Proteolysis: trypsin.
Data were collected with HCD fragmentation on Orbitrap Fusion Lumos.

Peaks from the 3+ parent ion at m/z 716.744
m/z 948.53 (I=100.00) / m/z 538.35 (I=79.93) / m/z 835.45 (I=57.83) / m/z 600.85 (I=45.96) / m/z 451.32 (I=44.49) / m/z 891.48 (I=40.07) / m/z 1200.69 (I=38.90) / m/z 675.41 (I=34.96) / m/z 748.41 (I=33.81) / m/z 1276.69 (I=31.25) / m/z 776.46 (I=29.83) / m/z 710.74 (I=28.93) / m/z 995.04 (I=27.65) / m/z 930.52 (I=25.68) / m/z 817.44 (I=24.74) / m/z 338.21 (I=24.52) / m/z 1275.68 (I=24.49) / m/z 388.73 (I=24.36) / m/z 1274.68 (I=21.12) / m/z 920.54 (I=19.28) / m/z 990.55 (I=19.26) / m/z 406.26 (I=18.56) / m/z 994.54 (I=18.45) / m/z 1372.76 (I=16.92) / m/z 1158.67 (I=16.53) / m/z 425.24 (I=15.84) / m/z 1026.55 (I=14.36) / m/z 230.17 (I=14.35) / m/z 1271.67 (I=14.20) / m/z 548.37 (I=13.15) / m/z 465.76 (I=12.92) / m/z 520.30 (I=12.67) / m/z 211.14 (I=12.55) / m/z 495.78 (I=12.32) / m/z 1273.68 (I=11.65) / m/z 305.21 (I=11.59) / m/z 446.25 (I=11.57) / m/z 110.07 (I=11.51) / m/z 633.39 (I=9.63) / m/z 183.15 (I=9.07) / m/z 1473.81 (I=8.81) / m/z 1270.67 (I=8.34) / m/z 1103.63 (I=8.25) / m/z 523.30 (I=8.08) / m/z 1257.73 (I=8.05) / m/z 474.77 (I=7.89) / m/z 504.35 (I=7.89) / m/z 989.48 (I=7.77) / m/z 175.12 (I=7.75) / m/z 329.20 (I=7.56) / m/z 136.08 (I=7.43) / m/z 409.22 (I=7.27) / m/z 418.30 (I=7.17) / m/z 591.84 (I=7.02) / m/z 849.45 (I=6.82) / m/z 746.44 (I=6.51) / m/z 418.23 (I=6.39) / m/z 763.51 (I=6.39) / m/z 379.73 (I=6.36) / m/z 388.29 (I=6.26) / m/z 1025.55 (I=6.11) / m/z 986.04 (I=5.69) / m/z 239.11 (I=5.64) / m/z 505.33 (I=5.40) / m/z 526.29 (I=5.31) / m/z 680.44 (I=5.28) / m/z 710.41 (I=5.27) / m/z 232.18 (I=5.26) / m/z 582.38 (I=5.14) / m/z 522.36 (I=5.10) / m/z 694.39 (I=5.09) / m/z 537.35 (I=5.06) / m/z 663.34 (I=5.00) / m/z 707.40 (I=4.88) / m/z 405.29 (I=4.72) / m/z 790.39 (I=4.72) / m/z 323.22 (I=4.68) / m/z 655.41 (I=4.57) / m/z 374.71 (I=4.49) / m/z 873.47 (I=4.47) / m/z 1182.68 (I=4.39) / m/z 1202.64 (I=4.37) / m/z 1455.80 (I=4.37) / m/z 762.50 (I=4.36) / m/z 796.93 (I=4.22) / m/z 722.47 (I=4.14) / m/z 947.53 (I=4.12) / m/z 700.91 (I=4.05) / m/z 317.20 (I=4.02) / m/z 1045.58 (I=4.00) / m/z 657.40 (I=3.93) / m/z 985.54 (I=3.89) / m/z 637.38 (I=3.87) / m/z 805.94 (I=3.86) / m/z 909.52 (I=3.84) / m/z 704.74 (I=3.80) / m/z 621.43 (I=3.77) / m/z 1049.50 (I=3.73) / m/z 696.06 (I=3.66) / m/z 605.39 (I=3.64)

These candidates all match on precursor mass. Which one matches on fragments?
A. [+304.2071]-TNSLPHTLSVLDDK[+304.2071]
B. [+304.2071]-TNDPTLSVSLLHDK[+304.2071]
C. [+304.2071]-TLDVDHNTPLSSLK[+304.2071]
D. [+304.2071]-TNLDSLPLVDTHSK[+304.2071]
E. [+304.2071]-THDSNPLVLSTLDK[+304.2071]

Option D. The b and y ion matches total 4 for A, 4 for B, 4 for C, 28 for D and 3 for E.

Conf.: very strong, 99%
Peak annotations: 110.07 [immonium H], 183.15 [LP-CO internal], 211.14 [LP internal], 239.11 [TH internal], 305.21 [cleaved tag], 329.20 [y(3)-H2O²⁺], 338.21 [y(3)²⁺], 379.73 [y(4)-H2O²⁺], 388.73 [y(4)²⁺], 406.26 [b(1)], 425.24 [PLVD internal], 446.25 [y(5)²⁺], 451.32 [y(1)], 495.78 [y(6)²⁺], 520.30 [b(2)], 526.29 [PLVDT internal], 538.35 [y(2)], 591.84 [y(8)-H2O²⁺], 600.85 [y(8)²⁺], 605.39 [a(3)], 633.39 [b(3)], 657.40 [y(9)²⁺], 663.34 [PLVDTH internal], 675.41 [y(3)], 700.91 [y(10)²⁺], 710.74 [precursor-H2O³⁺], 748.41 [b(4)], 776.46 [y(4)], 796.93 [b(12)-H2O²⁺], 805.94 [b(12)²⁺], 817.44 [b(5)-H2O], 835.45 [b(5)], 849.45 [b(13)²⁺], 873.47 [y(5)-H2O], 891.48 [y(5)], 920.54 [a(6)], 930.52 [b(6)-H2O], 948.53 [b(6)], 990.55 [y(6)], 1045.58 [b(7)], 1103.63 [y(7)], 1158.67 [b(8)], 1182.68 [y(8)-H2O], 1200.69 [y(8)], 1257.73 [b(9)], 1372.76 [b(10)], 1455.80 [b(11)-H2O], 1473.81 [b(11)]